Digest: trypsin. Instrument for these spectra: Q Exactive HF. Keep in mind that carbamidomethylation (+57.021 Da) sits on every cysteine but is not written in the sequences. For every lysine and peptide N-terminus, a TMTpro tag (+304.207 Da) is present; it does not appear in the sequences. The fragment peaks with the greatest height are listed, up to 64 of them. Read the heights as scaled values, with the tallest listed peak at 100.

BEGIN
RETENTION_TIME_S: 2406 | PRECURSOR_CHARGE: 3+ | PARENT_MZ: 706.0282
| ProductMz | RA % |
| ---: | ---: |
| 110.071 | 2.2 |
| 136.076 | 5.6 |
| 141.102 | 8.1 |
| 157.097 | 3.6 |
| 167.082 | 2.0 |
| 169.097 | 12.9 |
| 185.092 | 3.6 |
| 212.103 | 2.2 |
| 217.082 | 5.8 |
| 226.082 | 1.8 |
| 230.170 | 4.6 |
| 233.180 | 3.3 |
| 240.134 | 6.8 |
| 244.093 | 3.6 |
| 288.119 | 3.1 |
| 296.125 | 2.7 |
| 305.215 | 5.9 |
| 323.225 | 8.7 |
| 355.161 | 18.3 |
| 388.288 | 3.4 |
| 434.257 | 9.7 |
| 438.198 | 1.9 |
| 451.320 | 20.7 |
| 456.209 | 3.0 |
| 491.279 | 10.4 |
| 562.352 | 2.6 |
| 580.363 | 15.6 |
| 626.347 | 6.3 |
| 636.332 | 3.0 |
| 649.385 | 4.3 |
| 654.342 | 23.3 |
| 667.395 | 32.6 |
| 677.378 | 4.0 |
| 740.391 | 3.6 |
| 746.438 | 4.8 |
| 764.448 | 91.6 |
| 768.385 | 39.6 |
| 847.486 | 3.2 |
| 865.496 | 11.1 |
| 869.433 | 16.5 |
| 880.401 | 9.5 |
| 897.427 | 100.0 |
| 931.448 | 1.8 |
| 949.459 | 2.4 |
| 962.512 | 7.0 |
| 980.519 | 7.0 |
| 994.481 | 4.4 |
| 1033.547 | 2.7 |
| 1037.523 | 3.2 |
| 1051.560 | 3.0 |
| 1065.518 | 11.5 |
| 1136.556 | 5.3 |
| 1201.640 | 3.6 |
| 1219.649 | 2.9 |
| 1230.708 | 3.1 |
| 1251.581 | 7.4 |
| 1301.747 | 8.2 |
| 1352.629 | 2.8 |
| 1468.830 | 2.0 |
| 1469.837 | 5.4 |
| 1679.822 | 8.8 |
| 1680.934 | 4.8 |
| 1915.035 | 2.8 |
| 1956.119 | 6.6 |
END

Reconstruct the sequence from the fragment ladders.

Precursor m/z = 706.0282, charge = 3+, neutral mass = 2115.063 Da.

With water plus a proton (19.018) as the starting point, the y ladder from the C-terminus reads:
y1 451.320: +432.302 = K(+304.21)
y2 580.363: +129.043 = E
y3 667.395: +87.032 = S
y4 764.448: +97.053 = P
y5 865.496: +101.048 = T
y6 980.519: +115.023 = D
y7 1051.560: +71.041 = A
y9 1219.649: +168.089 = a gap that may be A + P (this step gives no order)
From: last y ion; to: whole peptide (MH+); difference: 896.42 = a gap of unknown composition

b series from the N-terminal end, starting value H+ (1.007):
b1 434.257: +433.250 = E with the terminal +304.21
b2 491.279: +57.022 = G
b3 654.342: +163.063 = Y
b4 768.385: +114.043 = N
b5 897.427: +129.042 = E
b6 994.481: +97.054 = P
b7 1065.518: +71.037 = A
b8 1136.556: +71.038 = A
b9 1251.581: +115.025 = D
b10 1352.629: +101.048 = T

The peptide in the match is EGYNEPAADTPSEK, at 2115.062 Da by calculation.

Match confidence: 0.99
Fragment ions:
imm. Y	136.076
int. PA-CO	141.102
int. PS-CO	157.097
int. PS-H2O	167.082
int. PA	169.097
int. PS	185.092
int. DT	217.082
int. NE-H2O	226.082
int. PAA	240.134
int. NE	244.093
int. ADT	288.119
intact tag	305.215
int. PAAD	355.161
b1	434.257
y1	451.320
int. PAADT	456.209
b2	491.279
y2-H2O	562.352
y2	580.363
a3	626.347
b3-H2O	636.332
y3-H2O	649.385
b3	654.342
y3	667.395
a4	740.391
y4-H2O	746.438
y4	764.448
b4	768.385
y5-H2O	847.486
y5	865.496
a5	869.433
b5-NH3	880.401
b5	897.427
y6-H2O	962.512
y6	980.519
b6	994.481
y7-H2O	1033.547
a7	1037.523
y7	1051.560
b7	1065.518
b8	1136.556
y9-H2O	1201.640
y9	1219.649
b9	1251.581
b10	1352.629